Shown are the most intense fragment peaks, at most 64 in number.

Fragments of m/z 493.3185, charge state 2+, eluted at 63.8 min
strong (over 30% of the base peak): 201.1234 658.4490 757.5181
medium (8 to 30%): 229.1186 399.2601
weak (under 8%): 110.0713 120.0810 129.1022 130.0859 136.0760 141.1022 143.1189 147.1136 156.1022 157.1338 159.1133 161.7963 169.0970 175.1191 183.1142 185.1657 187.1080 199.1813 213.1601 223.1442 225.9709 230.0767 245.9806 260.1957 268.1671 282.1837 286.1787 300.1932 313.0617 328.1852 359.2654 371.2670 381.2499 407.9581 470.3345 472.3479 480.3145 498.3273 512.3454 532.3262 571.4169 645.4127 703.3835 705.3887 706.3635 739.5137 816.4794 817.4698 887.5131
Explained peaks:
147.11	y(1) +K
260.20	y(2) +L
359.27	y(3) +V
472.35	y(4) +L
571.42	y(5) +V
658.45	y(6) +S
757.52	y(7) +V
229.12	b(2) +DI
328.19	b(3) +V
129.10	y(1)-H2O
130.09	y(1)-NH3
739.51	y(7)-H2O
201.12	a(2)
300.19	a(3)
159.11	int. VS-CO
169.10	int. VS-H2O
185.17	int. IV-CO
187.11	int. VS
213.16	int. IV
399.26	int. IVSV
Putative IDs:
1. DIVSVLVLK - 0.99
Modifications: none | Formula: C46H84N10O13 | Calculated mass: 984.6219 Da | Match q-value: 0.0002 | Observed mass: 984.622 Da | Residues the ladder does not order: D1-I2

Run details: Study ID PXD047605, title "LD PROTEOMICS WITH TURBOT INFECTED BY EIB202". Biological source: Scophthalmus maximus. Conditions of this sample: material: liver lipid droplets; time: 48 hours post-injection; treatment: PBS injection (control). Enzyme: trypsin. Fragmentation by HCD; spectra measured on Q Exactive HF.